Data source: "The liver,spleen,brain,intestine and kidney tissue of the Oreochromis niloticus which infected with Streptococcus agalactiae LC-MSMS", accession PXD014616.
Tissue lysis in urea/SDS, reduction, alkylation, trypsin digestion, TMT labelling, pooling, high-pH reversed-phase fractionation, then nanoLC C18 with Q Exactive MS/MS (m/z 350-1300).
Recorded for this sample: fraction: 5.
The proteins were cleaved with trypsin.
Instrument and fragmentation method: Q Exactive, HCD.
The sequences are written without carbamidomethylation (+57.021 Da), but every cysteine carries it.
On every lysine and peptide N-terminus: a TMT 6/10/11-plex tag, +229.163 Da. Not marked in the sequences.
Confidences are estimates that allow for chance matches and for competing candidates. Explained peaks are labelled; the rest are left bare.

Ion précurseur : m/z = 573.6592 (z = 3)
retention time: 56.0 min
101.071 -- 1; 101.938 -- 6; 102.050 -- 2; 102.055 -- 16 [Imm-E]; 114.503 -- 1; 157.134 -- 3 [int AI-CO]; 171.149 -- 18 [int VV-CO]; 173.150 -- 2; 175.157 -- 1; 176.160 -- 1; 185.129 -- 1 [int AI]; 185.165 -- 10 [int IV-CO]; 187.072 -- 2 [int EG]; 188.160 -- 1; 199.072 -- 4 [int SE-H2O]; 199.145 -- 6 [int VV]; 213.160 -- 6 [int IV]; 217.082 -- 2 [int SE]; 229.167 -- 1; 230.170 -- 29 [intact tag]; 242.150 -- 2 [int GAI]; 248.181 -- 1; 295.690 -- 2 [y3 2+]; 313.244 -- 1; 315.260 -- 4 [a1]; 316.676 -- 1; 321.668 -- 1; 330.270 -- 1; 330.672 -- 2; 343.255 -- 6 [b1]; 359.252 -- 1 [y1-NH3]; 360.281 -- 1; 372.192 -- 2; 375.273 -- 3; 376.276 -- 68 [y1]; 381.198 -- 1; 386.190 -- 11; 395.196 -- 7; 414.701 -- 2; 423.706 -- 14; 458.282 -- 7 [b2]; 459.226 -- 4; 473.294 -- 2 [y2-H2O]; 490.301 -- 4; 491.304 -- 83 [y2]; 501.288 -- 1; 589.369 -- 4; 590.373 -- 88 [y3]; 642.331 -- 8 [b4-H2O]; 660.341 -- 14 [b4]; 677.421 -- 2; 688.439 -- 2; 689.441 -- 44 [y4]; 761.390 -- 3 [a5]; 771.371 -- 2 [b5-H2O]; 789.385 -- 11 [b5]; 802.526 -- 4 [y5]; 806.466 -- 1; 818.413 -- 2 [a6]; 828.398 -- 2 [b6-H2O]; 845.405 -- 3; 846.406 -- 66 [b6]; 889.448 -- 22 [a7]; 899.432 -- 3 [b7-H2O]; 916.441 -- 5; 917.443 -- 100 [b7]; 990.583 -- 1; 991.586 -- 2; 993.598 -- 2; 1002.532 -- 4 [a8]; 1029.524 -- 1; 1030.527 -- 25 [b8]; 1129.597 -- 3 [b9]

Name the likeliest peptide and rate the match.
IDDSEGAIVVDK [99%]

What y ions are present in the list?
y1, y2, y3, y4 and y5.

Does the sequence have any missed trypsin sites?
The peptide contains none.